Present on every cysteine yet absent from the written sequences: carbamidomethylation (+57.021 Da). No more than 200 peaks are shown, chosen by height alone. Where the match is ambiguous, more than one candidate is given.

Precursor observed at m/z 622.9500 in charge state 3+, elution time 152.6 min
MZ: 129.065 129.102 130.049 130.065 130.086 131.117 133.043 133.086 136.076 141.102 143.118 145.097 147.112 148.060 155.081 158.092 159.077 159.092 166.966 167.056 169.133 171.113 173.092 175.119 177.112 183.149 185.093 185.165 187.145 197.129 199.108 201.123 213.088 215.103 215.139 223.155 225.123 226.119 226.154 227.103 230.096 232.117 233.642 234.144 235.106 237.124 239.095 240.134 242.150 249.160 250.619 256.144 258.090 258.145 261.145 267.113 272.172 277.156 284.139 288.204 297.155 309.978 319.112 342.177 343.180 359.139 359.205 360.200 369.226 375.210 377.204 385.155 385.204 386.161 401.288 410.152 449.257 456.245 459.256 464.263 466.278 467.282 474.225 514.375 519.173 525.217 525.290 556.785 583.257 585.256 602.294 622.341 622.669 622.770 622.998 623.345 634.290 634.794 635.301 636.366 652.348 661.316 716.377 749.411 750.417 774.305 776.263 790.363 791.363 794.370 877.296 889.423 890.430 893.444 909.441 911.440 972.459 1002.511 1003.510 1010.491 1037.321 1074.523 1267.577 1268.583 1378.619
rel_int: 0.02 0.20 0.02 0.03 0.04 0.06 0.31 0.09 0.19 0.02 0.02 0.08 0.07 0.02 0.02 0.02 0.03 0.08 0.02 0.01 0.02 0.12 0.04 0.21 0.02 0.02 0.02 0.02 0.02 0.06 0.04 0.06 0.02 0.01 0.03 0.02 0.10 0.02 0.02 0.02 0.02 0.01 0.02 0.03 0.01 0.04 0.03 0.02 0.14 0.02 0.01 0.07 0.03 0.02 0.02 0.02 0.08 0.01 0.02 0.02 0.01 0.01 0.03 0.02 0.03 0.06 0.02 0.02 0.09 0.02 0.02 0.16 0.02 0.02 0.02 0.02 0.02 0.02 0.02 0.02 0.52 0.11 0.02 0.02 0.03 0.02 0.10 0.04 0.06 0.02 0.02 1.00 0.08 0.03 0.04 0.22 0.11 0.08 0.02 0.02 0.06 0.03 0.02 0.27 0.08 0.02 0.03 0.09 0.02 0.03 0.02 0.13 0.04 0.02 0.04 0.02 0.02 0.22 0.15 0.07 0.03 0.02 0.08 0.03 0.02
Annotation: 175.119 y1; 272.172 y2; 369.226 y3; 466.278 y4; 233.642 y4 2+; 749.411 y6; 375.210 y6 2+; 909.441 y7; 1010.491 y8; 1267.577 y10; 634.290 y10 2+; 242.150 b2; 158.092 y1-NH3; 449.257 y4-NH3; 225.123 b2-NH3; 385.155 b3-NH3; 583.257 b5-NH3; 359.139 internal CPT; 519.173 internal PCTC; 133.043 imm. C(cam); 159.092 imm. W; 386.161 b3-NH3 M+1; 467.282 y4 M+1; 634.794 y10 2+ M+1; 635.301 y10 2+ M+2; 750.417 y6 M+1; 1268.583 y10 M+1
Leading candidate: QLCPTPCTCPWPPPR (confidence 0.99)
Elemental formula: C81H123N23O22S3; Monoisotopic mass: 1865.8375 Da; Error: -5.0 ppm; Source protein: CCN family member 5 (CCN5, O76076); Order not shown by the fragments: Q1-L2, C3-T5, P6-C7, P10-W11

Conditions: The sample was sourced from Homo sapiens. Sample details: material: saphenous vein tissue; clinical group: normal saphenous vein; extract: 4 M guanidine hydrochloride extract. How were the ions fragmented? By HCD.